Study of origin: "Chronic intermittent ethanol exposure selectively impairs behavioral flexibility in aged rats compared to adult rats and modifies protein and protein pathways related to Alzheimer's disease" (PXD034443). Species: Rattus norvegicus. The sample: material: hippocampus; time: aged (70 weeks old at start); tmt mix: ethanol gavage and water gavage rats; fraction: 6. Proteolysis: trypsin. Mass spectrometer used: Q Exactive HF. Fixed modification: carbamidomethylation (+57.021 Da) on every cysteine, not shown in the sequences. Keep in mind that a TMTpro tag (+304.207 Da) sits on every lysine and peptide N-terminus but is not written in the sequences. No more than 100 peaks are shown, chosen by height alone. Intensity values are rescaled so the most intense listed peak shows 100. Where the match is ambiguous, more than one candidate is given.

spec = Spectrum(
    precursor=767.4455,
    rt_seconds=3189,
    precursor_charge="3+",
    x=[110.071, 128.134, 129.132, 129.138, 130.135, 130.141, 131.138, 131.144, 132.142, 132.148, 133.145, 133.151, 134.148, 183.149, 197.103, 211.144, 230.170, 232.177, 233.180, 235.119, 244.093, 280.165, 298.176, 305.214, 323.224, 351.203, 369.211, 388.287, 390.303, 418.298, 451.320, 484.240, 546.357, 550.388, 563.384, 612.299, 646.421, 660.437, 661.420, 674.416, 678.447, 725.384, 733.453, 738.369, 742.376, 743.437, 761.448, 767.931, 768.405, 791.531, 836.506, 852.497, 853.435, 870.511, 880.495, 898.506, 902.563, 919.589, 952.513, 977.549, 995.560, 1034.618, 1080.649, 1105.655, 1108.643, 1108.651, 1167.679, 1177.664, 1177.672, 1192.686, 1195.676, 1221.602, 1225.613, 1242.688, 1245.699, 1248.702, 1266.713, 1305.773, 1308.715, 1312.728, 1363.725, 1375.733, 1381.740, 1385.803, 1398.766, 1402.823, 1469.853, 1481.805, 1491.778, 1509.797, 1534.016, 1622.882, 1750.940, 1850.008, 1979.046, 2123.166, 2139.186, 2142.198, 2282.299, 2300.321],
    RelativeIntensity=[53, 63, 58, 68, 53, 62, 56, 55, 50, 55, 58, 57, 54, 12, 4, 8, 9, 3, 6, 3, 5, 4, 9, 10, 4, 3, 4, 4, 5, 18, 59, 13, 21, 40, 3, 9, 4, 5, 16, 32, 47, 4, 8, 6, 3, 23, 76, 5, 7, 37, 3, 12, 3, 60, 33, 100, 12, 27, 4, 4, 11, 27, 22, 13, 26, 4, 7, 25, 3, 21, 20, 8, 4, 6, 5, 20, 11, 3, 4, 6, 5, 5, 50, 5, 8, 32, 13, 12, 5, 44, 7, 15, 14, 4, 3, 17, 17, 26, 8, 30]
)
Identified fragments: 451.320: y1; 550.388: y2; 678.447: y3; 791.531: y4; 919.589: y5; 1034.618: y6; 1105.655: y7; 1192.686: y8; 1305.773: y9; 1402.823: y10; 418.298: b1; 546.357: b2; 674.416: b3; 761.448: b4; 898.506: b5; 995.560: b6; 1108.643: b7; 1195.676: b8; 1266.713: b9; 1381.740: b10; 1509.797: b11; 1622.882: b12; 1750.940: b13; 1850.008: b14; 660.437: y3-H2O; 661.420: y3-NH3; 902.563: y5-NH3; 1385.803: y10-NH3; 743.437: b4-H2O; 880.495: b5-H2O; 977.549: b6-H2O; 1177.664: b8-H2O; 1248.702: b9-H2O; 1363.725: b10-H2O; 1491.778: b11-H2O; 390.303: a1; 646.421: a3; 733.453: a4; 870.511: a5; 1080.649: a7; 1167.679: a8; 1481.805: a11; 2300.321: p; 183.149: internal PL-CO; 211.144: internal PL; 235.119: internal HP; 244.093: internal N(deam)Q; 280.165: internal PLS-H2O; 298.176: internal PLS; 369.211: internal PLSA; 484.240: internal PLSAN(deam); 612.299: internal PLSAN(deam)Q; 110.071: H immonium; 305.214: cleaved tag; 128.134: reporter; 129.132: reporter; 129.138: reporter; 130.135: reporter; 130.141: reporter; 131.138: reporter; 131.144: reporter; 132.142: reporter; 132.148: reporter; 133.145: reporter; 133.151: reporter; 134.148: reporter
Top hit: LQQSHPLSAN(deam)QIQVK, probability 0.99
Modifications: deamidation on N10
Theoretical neutral mass: 2299.3145 Da
Explained intensity: 89%
Backbone bonds with an ion: 14 of 14
Observed mass: 2299.315 Da
Residues the ladder does not order: none